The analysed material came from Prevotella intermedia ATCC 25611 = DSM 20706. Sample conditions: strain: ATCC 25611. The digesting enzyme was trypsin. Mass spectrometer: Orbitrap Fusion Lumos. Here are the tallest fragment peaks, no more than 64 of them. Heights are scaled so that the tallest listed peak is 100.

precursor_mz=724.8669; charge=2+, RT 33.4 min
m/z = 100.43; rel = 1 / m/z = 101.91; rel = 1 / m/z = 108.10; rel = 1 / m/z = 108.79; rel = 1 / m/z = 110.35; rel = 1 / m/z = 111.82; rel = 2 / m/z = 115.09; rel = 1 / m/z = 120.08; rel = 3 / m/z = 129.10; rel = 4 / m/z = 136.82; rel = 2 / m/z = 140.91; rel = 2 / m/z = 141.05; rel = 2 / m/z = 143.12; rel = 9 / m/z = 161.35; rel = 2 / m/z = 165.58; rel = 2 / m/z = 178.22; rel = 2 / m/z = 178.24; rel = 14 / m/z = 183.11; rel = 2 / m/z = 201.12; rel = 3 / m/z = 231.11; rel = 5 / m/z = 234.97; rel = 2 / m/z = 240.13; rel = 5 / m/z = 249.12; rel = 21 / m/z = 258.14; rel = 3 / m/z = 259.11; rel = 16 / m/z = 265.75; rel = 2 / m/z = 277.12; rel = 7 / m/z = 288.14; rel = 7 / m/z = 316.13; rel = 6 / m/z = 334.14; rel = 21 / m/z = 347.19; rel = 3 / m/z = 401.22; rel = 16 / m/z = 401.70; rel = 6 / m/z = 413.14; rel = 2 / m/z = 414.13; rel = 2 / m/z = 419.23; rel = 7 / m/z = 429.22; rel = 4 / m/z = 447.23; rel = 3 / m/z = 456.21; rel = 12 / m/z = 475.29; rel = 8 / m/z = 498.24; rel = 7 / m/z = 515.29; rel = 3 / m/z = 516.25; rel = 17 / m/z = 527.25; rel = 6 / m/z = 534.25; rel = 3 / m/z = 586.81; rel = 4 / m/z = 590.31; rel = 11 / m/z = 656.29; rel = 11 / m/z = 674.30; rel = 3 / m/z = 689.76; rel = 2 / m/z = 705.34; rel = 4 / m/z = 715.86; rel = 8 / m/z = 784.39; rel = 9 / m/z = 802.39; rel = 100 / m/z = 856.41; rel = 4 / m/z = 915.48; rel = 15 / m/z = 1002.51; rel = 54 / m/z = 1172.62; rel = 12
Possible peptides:
#1 EFGISIPDDKAEK - 0.99
Molecular formula: C64H101N15O23; Calculated monoisotopic mass: 1447.7195 Da; Error: -0.2 ppm; Intensity explained: 78%; Backbone bonds with an ion: 9 of 12; Protein match: Acyl carrier protein (acpP, A0A0H5AYS5); Residues: 50-62; Observed mass: 1447.719 Da
Identified fragments:
120.08: immonium F
129.10: y1-H2O
183.11: internal-IS-H2O
201.12: internal-IS
249.12: a2
258.14: y2-H2O
259.11: b2-H2O
277.12: b2
316.13: b3-H2O
334.14: b3
347.19: y3
401.70: y7²⁺
419.23: a4
429.22: b4-H2O
447.23: b4
456.21: internal-PDDK
475.29: y4
516.25: b5-H2O
527.25: internal-PDDKA
534.25: b5
586.81: y11²⁺
590.31: y5
656.29: internal-PDDKAE
705.34: y6
715.86: precursor-H2O²⁺
784.39: y7-H2O
802.39: y7
915.48: y8
1002.51: y9
1172.62: y11